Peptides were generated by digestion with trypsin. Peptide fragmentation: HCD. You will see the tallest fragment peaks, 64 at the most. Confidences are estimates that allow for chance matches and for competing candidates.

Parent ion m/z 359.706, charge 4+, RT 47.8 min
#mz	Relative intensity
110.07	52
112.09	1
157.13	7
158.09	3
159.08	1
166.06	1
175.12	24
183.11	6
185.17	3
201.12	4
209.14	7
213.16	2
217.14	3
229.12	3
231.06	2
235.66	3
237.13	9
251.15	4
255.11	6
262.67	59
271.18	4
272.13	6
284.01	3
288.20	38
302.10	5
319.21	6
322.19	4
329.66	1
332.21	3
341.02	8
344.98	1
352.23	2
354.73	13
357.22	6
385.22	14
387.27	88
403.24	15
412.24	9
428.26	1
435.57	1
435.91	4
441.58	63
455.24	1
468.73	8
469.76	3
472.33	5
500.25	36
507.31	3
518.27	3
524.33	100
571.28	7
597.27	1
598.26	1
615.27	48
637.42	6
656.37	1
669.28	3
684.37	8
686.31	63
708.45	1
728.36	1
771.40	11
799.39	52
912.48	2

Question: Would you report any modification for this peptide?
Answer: No modification to report.

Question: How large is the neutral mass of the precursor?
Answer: The neutral mass is 1434.795 Da, from (m/z − 1.00728) × 4.

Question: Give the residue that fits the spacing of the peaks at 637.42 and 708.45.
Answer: A gap of 71.03 fits alanine (A), residue mass 71.04.

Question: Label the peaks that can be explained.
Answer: y1 +R at 175.12; y2 +L at 288.20; y3 +V at 387.27; y4 +H at 524.33; y4++ at 262.67; y5 +I at 637.42; y5++ at 319.21; y6 +A at 708.45; y6++ at 354.73; y7++ +D at 412.24; y8++ +D at 469.76; y10+++ +RL at 403.24; y11+++ +D at 441.58; b2 +LD at 229.12; b3 +R at 385.22; b6 +LDD at 728.36; b7 +A at 799.39; b8 +I at 912.48; y1-NH3 at 158.09; y2-NH3 at 271.18; y4-NH3 at 507.31; a2 at 201.12; a3 at 357.22; a7 at 771.40; int. VL-CO at 185.17; int. HV-CO at 209.14; int. VL at 213.16; int. DD at 231.06; int. HV at 237.13; int. IH at 251.15; int. DR at 272.13; int. DDA at 302.10; int. AIH at 322.19; int. DRLD at 500.25; H immonium at 110.07; R-NH3 immonium at 112.09

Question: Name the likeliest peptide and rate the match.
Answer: LDRLDDAIHVLR
ID confidence: 99%
Alternatives: none found

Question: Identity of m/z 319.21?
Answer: m/z 319.21 = y5++; the last 5 residues (IHVLR), charge 2+.